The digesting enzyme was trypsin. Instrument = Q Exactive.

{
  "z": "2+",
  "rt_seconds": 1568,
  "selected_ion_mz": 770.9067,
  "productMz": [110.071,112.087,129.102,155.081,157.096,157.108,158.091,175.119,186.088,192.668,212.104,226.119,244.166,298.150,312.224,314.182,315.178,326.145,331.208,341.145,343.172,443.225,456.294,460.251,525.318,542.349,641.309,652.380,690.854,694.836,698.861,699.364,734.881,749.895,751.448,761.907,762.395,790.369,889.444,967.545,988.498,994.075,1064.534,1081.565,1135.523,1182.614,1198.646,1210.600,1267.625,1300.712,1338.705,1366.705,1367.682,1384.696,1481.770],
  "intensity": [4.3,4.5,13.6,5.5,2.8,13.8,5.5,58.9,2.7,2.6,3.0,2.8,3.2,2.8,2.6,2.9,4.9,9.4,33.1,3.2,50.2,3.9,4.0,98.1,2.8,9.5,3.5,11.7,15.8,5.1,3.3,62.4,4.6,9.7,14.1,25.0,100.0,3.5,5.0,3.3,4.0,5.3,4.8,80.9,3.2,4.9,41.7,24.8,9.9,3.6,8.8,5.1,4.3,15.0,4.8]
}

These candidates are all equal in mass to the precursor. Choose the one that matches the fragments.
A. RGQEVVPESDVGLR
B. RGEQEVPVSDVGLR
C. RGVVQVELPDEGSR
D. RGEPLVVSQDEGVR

RGEPLVVSQDEGVR, candidate D. Totals of matched b and y ions: 3 for A, 5 for B, 3 for C and 15 for D.

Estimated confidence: high
Ion assignments:
- 175.12: y1
- 331.21: y3
- 460.25: y4
- 790.37: y7
- 889.44: y8
- 988.50: y9
- 1198.65: y11
- 1384.70: y13
- 343.17: b3
- 652.38: b6
- 751.45: b7
- 1081.57: b10
- 1210.60: b11
- 1267.63: b12
- 1366.71: b13
- 157.11: y1-H2O
- 158.09: y1-NH3
- 314.18: y3-NH3
- 443.23: y4-NH3
- 1367.68: y13-NH3
- 326.15: b3-NH3
- 1064.53: b10-NH3
- 315.18: a3
- 1182.61: a11
- 1338.71: a13
- 761.91: parent-H2O++
- 762.40: parent-NH3++
- 129.10: int GV-CO
- 157.10: int GV
- 112.09: R-NH3 immonium